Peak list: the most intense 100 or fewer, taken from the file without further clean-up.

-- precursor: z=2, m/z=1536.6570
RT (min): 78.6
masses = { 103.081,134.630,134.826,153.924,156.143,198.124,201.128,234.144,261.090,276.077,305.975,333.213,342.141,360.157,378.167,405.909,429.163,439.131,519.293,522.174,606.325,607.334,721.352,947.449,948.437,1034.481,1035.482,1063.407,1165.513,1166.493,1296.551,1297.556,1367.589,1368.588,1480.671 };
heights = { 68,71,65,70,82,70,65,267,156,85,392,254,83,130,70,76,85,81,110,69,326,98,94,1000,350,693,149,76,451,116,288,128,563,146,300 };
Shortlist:
1. EMVYDC(cam)TSSSFDGIIAMMSPEDSWVSK | 99%
Mods: carbamidomethylation on C6
Matched intensity: 80%
Species: Homo sapiens
Observed mass: 3071.299 Da
Residues the ladder does not order: E1-M2, Y4-I14, P20-E21, S26-K27
Annotated peaks:
* 234.144 = y2
* 261.090 = b2
* 333.213 = y3
* 342.141 = b3-H2O
* 360.157 = b3
* 378.167 = int(VYD)
* 429.163 = int(SPED)
* 439.131 = int(YDC(cam))
* 519.293 = y4
* 606.325 = y5
* 721.352 = y6
* 947.449 = y8
* 948.437 = y17-NH3^2+
* 1034.481 = y9
* 1035.482 = y9 iso1
* 1165.513 = y10
* 1296.551 = y11
* 1297.556 = y11 iso1
* 1367.589 = y12
* 1368.588 = y12 iso1
* 1480.671 = y13

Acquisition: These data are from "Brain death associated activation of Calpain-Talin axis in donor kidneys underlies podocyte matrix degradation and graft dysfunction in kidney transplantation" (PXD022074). The specimen is from Homo sapiens. Experimental condition: run type: fraction series; material: kidney cortex biopsy, pooled; fraction: gel slice 23. Digestion protease: trypsin. Instrument used: Q Exactive HF.